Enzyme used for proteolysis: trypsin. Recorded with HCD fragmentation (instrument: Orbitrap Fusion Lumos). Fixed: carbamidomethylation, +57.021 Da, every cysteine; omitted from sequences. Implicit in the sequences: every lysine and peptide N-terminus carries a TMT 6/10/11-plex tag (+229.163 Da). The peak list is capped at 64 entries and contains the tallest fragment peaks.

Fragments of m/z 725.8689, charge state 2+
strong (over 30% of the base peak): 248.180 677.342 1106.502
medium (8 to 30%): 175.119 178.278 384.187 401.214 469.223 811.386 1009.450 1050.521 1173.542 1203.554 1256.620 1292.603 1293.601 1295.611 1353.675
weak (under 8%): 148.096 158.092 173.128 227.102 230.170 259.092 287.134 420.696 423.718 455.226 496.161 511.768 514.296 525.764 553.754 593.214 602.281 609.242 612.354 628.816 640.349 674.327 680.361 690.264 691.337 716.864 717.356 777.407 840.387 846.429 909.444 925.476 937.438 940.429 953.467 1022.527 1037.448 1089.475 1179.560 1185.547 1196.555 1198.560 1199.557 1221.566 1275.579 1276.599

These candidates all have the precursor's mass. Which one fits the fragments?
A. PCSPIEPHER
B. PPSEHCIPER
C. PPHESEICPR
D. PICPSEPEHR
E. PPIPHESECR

Candidate B, PPSEHCIPER.

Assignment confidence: almost certain, 99%
Annotation: 175.119 is y1 | 401.214 is y3 | 514.296 is y4 | 674.327 is y5 | 811.386 is y6 | 940.429 is y7 | 640.349 is b4 | 777.407 is b5 | 937.438 is b6 | 469.223 is b6++ | 1050.521 is b7 | 525.764 is b7++ | 158.092 is y1-NH3 | 287.134 is y2-NH3 | 384.187 is y3-NH3 | 1009.450 is y8-H2O | 1106.502 is y9-H2O | 553.754 is y9-H2O++ | 612.354 is a4 | 909.444 is a6 | 1022.527 is a7 | 716.864 is precursor-H2O++ | 717.356 is precursor-NH3++ | 230.170 is intact tag